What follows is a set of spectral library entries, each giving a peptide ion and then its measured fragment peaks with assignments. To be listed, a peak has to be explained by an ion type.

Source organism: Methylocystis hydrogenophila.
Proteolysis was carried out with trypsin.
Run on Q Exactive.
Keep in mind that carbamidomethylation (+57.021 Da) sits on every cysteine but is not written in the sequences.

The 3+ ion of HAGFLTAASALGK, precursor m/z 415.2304
86.097 100 "Imm-L/I"
110.072 26 "Imm-H"
115.087 8 "AA-CO internal"
120.081 18 "Imm-F"
129.103 17 "y1-H2O"
130.086 7 "y1-NH3"
131.082 4 "AS-CO internal"
143.082 6 "AA internal"
145.098 13 "TA-CO internal"
147.113 12 "y1"
157.134 7 "AL-CO internal"
159.077 6 "AS internal"
173.092 9 "TA internal"
185.129 9 "AL internal"
186.124 5 "y2-H2O"
204.134 31 "y2"
209.103 19 "b2"
212.103 9 "AAS-H2O internal"
230.114 6 "AAS internal"
248.116 6 "b3-H2O"
266.125 8 "b3"
305.160 14 "b6-H2O²⁺"
317.219 15 "y3"
340.679 7 "b7-H2O²⁺"
357.214 5 "LTAA internal"
385.197 15 "a4"
388.255 12 "y4"
409.226 8 "p-H2O³⁺"
413.193 51 "b4"
475.288 33 "y5"
498.283 11 "a5"
526.277 29 "b5"
546.325 36 "y6"
609.314 22 "b6-H2O"
617.362 28 "y7"
627.326 8 "b6"
698.360 5 "b7"
718.406 11 "y8"
Confidence: 99%

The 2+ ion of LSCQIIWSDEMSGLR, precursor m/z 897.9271
133.043 13 "Imm-C(cam)"
175.119 12 "y1"
201.123 5 "b2"
242.150 4 "QI internal"
248.070 4 "SC internal"
289.096 23 "CQ internal"
343.144 11 "b3-H2O"
345.225 3 "y3"
361.153 5 "b3"
376.127 12 "SCQ internal"
402.182 14 "CQI internal"
432.257 7 "y4"
461.217 5 "a4"
471.202 6 "b4-H2O"
489.213 30 "b4"
515.264 3 "CQII internal"
563.297 7 "y5"
574.302 12 "a5"
584.289 7 "b5-H2O"
602.297 25 "b5"
692.340 14 "y6"
715.385 6 "b6"
807.367 13 "y7"
894.399 49 "y8"
901.455 4 "b7"
1062.477 7 "y9-H2O"
1063.460 5 "y9-NH3"
1080.478 100 "y9"
1193.564 81 "y10"
1306.651 25 "y11"
1417.671 4 "y12-NH3"
1434.704 11 "y12"
Confidence: 99%

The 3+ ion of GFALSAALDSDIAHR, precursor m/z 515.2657
115.087 4 "AA-CO internal"
120.081 74 "Imm-F"
131.082 9 "SA-CO internal"
143.082 4 "AA internal"
157.134 30 "AL-CO internal"
159.077 20 "SA internal"
175.119 14 "y1"
177.102 100 "a2"
185.128 18 "AL internal"
205.097 66 "b2"
229.119 4 "LD internal"
230.113 28 "SAA internal"
256.166 4 "AAL internal"
276.134 35 "b3"
300.156 6 "ALD internal"
312.178 8 "y2"
343.198 11 "ALSA internal"
383.216 17 "y3"
407.195 5 "y7²⁺"
463.739 13 "y8²⁺"
496.299 17 "y4"
499.257 16 "y9²⁺"
534.775 10 "y10²⁺"
578.292 21 "y11²⁺"
611.325 10 "y5"
634.834 6 "y12²⁺"
670.353 4 "y13²⁺"
698.358 30 "y6"
813.384 63 "y7"
926.468 33 "y8"
997.505 22 "y9"
1068.545 7 "y10"
1155.577 10 "y11"
Confidence: 99%

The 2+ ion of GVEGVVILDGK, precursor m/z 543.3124
84.045 5 "Imm-E-H2O"
84.081 7 "Imm-K-NH3"
86.097 45 "Imm-L/I"
102.055 14 "Imm-E"
129.102 100 "a2"
130.086 4 "y1-NH3"
147.113 8 "y1"
157.097 45 "b2"
185.165 4 "VI-CO internal"
187.072 8 "EG internal"
201.123 4 "VE-CO internal"
204.134 18 "y2"
213.160 4 "VI internal"
229.120 3 "VE internal"
256.166 6 "GVV internal"
268.129 4 "b3-H2O"
286.140 10 "b3"
319.161 16 "y3"
343.161 7 "b4"
369.251 4 "GVVI internal"
385.208 6 "VEGV internal"
414.235 8 "y4-H2O"
432.246 27 "y4"
442.227 4 "b5"
545.330 25 "y5"
644.397 30 "y6"
743.471 5 "y7"
800.488 24 "y8"
911.515 4 "y9-H2O"
929.530 18 "y9"
Confidence: 99%